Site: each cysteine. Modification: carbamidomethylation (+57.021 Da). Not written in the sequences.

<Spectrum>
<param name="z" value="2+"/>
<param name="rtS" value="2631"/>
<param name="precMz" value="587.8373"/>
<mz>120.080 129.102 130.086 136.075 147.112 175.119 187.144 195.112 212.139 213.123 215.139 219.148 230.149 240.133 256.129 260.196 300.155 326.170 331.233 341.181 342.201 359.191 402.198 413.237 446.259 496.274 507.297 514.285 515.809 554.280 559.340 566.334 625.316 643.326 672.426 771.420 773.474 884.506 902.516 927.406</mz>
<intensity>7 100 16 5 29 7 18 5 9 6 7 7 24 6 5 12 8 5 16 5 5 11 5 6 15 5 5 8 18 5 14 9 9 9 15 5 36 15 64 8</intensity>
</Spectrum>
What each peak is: 147.112 (y1), 260.196 (y2), 331.233 (y3), 446.259 (y4), 559.340 (y5), 672.426 (y6), 773.474 (y7), 902.516 (y8), 515.809 (y9++), 402.198 (b3), 129.102 (y1-H2O), 130.086 (y1-NH3), 884.506 (y8-H2O), 507.297 (y9-NH3++), 256.129 (b2-NH3), 300.155 (b5-NH3++), 187.144 (int(TL-CO)), 215.139 (int(TL)), 341.181 (int(KET-H2O)), 342.201 (int(LLD)), 359.191 (int(KET)), 413.237 (int(LLDA))
Proposed peptide: (carb)-TKETLLDAIK (prob. 99%)
Calculated mass: 1173.6605 Da
Explained intensity: 75%
Cleavages seen: 9 of 9
Protein match: Collagen alpha-1(XIV) chain (COL14A1, Q05707)
Residues: 1092-1101
Observed mass: 1173.660 Da
Stretches of unproven order: none

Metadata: The sample originates from Homo sapiens. Sample details: clinical group: histologically normal; time: fetal; material: testis; extract: basic reversed-phase peptide fractionation; method: basic reversed-phase fractionation, LTQ Orbitrap Elite; fraction: 04. enzyme=trypsin. Ion dissociation was performed by HCD.